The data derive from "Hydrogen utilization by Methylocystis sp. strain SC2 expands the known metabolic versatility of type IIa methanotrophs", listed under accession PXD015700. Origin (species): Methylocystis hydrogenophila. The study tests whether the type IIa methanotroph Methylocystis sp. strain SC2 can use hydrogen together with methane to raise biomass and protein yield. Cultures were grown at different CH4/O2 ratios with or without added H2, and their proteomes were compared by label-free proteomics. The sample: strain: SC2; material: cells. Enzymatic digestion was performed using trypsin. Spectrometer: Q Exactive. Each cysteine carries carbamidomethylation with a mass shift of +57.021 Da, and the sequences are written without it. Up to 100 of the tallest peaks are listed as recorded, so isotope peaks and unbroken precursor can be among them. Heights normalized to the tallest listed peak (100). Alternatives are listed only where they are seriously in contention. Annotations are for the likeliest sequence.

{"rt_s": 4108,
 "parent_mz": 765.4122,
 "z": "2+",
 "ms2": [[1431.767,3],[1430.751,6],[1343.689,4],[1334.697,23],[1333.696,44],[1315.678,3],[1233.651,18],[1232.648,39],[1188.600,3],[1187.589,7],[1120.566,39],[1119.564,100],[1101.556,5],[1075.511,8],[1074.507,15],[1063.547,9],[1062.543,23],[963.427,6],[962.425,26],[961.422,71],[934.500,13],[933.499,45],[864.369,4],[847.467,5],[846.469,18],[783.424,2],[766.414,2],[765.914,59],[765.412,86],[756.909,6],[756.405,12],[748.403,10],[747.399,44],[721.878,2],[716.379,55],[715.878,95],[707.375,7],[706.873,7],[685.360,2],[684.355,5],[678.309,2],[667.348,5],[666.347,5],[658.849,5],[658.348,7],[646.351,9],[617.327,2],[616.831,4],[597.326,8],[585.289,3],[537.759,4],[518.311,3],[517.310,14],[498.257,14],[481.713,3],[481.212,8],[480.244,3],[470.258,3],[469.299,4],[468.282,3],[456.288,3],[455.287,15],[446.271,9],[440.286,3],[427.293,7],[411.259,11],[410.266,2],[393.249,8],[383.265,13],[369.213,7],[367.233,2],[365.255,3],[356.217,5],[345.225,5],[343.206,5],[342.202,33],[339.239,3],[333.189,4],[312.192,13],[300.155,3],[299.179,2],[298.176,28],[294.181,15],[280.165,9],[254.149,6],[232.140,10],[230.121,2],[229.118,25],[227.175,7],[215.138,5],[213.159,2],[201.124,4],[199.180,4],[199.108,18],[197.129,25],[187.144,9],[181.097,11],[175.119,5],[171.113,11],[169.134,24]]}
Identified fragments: {"169.134": "a2", "171.113": "int LG", "175.119": "y1", "181.097": "int PT-H2O", "187.144": "int TL-CO", "197.129": "b2", "199.108": "int PT", "201.124": "int VT", "215.138": "int TL", "232.140": "y2", "280.165": "b3-H2O", "294.181": "int PTL-H2O", "298.176": "b3", "299.179": "b3 isotope", "300.155": "int LGE", "312.192": "int PTL", "345.225": "y3", "369.213": "int PTLG", "383.265": "a4", "393.249": "b4-H2O", "411.259": "b4", "440.286": "a5", "446.271": "y4", "468.282": "b5", "498.257": "int PTLGE", "517.310": "y5", "518.311": "y5 isotope", "585.289": "int PTLGES", "597.326": "b6", "616.831": "y12++", "617.327": "y12++ isotope", "646.351": "y6", "658.348": "y13-H2O++", "658.849": "y13-H2O++ isotope", "666.347": "b7-H2O", "684.355": "b7", "685.360": "b7 isotope", "706.873": "y14-H2O++", "707.375": "y14-H2O++ isotope", "715.878": "y14++", "716.379": "y14++ isotope", "747.399": "y7", "748.403": "y7 isotope", "756.405": "precursor-H2O++", "756.909": "precursor-H2O++ isotope", "765.412": "precursor++", "765.914": "precursor++ isotope", "766.414": "precursor++ 2nd isotope", "783.424": "b8", "846.469": "y8", "847.467": "y8 isotope", "933.499": "y9", "934.500": "y9 isotope", "1062.543": "y10", "1063.547": "y10 isotope", "1101.556": "y11-H2O", "1119.564": "y11", "1120.566": "y11 isotope", "1232.648": "y12", "1233.651": "y12 isotope", "1315.678": "y13-H2O", "1333.696": "y13", "1334.697": "y13 isotope", "1430.751": "y14", "1431.767": "y14 isotope"}
Peptide call: VPTLGESVTEATIGR [secure, 99%]
Chemical formula: C65H112N18O24 | Precursor mass error: +0.1 ppm | Bond coverage: 14 of 14 | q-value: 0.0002 | Stretches of unproven order: none